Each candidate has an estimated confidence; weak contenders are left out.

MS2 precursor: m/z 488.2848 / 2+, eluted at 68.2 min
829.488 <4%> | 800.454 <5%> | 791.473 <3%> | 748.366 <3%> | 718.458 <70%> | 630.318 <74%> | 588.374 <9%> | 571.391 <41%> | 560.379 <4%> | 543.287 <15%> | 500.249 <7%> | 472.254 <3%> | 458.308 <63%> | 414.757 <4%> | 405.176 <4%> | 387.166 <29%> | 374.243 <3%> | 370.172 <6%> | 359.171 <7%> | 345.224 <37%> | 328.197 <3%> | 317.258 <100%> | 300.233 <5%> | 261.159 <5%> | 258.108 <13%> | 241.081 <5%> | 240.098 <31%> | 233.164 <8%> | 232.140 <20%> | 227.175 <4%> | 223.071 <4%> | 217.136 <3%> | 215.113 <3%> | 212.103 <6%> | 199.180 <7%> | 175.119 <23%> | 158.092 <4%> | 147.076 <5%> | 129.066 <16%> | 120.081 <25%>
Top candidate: EQFLLLGR
Probability correct: 0.99
Elemental formula: C45H74N12O12; Precursor mass error: +0.1 ppm; Intensity explained: 60%; Backbone bonds with an ion: 6 of 7; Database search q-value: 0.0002; Order not fixed by the main ion series: E1-Q2
Assignments:
175.119  y1
232.140  y2
345.224  y3
458.308  y4
571.391  y5
718.458  y6
258.108  b2
405.176  b3
158.092  y1-NH3
215.113  y2-NH3
328.197  y3-NH3
829.488  y7-NH3
240.098  b2-H2O
241.081  b2-NH3
387.166  b3-H2O
500.249  b4-H2O
199.180  int(LL-CO)
227.175  int(LL)
233.164  int(FL-CO)
261.159  int(FL)
374.243  int(FLL)
120.081  Imm-F

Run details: Digestion was done with trypsin. The instrument was LTQ Orbitrap, and the fragmentation method was HCD.